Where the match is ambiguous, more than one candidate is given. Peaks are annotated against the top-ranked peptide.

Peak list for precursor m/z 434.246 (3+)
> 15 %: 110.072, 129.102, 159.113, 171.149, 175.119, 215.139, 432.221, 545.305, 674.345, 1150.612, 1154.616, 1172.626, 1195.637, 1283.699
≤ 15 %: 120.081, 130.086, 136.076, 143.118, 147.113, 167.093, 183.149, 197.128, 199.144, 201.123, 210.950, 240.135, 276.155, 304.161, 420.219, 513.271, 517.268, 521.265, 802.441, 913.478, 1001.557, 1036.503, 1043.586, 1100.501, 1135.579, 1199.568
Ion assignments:
175.12,y1
240.14,b2-H2O
304.16,y2
432.22,y3
545.31,y4
674.35,y5
802.44,y6
913.48,y7-NH3
1043.59,y8
1154.62,y9-H2O
1172.63,y9
Proposed sequence: KELQKELQER (prob. 99%)
Modified residues: none; Elemental formula: C55H97N17O19; Theoretical neutral mass: 1299.7147 Da; Share of listed intensity explained: 28%; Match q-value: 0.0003; Protein: eIF5-mimic protein 1 (BZW2, Q9Y6E2); Location: 256-265; Protein's organism: Homo sapiens; Precursor neutral mass: 1299.716 Da; Residues the ladder does not order: L3-Q4

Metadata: The sample material stems from Homo sapiens. Sample details: strain: LN308 glioblastoma cell line; material: conditioned medium (secretome); medium: serum-free DMEM; extract: ethanol-precipitated proteins, tryptic digest. Digestion of the proteins employed trypsin. The instrument in this experiment was Q Exactive.